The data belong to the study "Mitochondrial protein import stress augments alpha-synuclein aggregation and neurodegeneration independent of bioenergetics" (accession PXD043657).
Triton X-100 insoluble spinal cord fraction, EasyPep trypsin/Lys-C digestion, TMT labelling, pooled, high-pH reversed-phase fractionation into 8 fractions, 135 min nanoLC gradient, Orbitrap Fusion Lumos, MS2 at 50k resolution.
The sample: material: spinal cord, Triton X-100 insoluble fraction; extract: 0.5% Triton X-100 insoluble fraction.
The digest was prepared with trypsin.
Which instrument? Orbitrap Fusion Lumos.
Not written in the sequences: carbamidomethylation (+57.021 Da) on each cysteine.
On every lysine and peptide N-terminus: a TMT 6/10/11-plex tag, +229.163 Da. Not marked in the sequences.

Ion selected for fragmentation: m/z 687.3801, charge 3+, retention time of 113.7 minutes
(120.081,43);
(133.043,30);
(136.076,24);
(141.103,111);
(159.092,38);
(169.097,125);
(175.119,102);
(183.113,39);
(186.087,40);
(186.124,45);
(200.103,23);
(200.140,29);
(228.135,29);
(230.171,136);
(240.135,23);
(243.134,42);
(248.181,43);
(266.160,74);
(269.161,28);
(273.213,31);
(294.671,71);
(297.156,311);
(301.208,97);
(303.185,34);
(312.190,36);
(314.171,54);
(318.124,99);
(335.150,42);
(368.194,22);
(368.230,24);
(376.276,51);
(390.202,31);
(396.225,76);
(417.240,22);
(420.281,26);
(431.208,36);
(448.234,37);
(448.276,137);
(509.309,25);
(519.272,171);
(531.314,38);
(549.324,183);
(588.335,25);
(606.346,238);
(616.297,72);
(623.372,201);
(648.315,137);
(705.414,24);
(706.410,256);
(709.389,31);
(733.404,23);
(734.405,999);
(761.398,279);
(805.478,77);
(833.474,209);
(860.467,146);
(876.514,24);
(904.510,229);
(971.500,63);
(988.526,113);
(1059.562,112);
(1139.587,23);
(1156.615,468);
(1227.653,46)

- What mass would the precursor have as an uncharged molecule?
  Neutral mass = 3 × (m/z − 1.00728) = 2059.118 Da.

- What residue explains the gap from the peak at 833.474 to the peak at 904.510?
  The difference is 71.036, which corresponds to alanine (A), residue mass 71.037.

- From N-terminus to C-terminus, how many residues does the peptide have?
  Length: 17 residues.

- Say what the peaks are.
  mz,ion
175.119,y1 +R
335.150,y2 +C
448.234,y3 +L
519.272,y4 +A
648.315,y5 +E
761.398,y6 +L
860.467,y7 +V
988.526,y8 +Q
1059.562,y9 +A
1156.615,y10 +P
1227.653,y11 +A
301.208,b1 +A
448.276,b2 +F
549.324,b3 +T
606.346,b4 +G
734.405,b5 +Q
833.474,b6 +V
904.510,b7 +A
318.124,y2-NH3
431.208,y3-NH3
971.500,y8-NH3
1139.587,y10-NH3
531.314,b3-H2O
588.335,b4-H2O
273.213,a1
420.281,a2
706.410,a5
805.478,a6
876.514,a7
141.103,int AP-CO
169.097,int AP
186.087,int GQ
200.103,int AQ
200.140,int QV-CO
228.135,int QV
240.135,int APA
243.134,int LE
297.156,int PAQ
314.171,int LEA
368.194,int APAQ
396.225,int QVAP
509.309,int PAQVL
120.081,imm(F)
133.043,imm(C(cam))
230.171,whole tag

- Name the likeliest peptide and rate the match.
  * AFTGQVAPAQVLEALCR	near certain, 99%